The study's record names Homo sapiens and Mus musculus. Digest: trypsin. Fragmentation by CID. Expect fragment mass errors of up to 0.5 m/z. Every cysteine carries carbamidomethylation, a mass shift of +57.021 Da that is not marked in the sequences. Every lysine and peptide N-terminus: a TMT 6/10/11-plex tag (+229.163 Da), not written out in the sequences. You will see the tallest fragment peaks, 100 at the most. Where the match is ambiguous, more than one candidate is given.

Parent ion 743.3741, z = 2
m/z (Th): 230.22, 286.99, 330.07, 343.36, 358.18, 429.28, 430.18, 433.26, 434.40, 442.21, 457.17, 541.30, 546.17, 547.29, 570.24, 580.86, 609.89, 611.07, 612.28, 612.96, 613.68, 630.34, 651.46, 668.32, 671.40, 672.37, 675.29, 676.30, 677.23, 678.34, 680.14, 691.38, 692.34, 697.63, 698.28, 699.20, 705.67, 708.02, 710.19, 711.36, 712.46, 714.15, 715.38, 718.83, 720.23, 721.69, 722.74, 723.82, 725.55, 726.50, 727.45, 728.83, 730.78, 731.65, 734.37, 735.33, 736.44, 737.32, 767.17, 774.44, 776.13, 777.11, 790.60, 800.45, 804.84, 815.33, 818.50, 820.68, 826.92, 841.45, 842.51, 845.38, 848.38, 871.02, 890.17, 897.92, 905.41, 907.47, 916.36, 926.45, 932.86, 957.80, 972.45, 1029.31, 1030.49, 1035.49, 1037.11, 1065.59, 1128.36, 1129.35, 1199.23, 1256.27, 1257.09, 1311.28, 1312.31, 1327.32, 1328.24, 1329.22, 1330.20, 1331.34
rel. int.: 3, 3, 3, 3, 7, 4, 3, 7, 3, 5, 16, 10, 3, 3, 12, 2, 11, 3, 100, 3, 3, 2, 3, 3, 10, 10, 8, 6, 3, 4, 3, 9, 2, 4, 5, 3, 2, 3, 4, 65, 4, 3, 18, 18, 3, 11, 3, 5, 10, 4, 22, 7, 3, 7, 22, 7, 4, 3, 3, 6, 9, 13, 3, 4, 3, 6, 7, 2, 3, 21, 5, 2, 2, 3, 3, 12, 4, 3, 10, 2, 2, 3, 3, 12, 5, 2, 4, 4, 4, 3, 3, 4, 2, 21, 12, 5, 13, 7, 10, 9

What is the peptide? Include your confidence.
GAVLTFSCMDR (99%)

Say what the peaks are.
b1: 286.99
a2: 330.07
b2: 358.18
a3: 429.28
b3: 457.17
b4: 570.24
b5: 671.40
prec-H2O^2: 734.37
b6-H2O: 800.45
y6: 815.33
b6: 818.50
b7: 905.41
y7: 916.36
y8: 1029.31
y8 isotope: 1030.49
b8: 1065.59
y9: 1128.36
y9 isotope: 1129.35
b10: 1311.28
b10 isotope: 1312.31

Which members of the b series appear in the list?
b1, b2, b3, b4, b5, b6, b7, b8 and b10.

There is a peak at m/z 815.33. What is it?
m/z 815.33 is y6: the last 6 residues (FSCMDR), charge 1+.

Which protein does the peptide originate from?
Syntaxin-binding protein 5-like (STXBP5L, Q9Y2K9, Homo sapiens), residues 894 to 904; the same sequence is also encoded elsewhere (other genes: 1).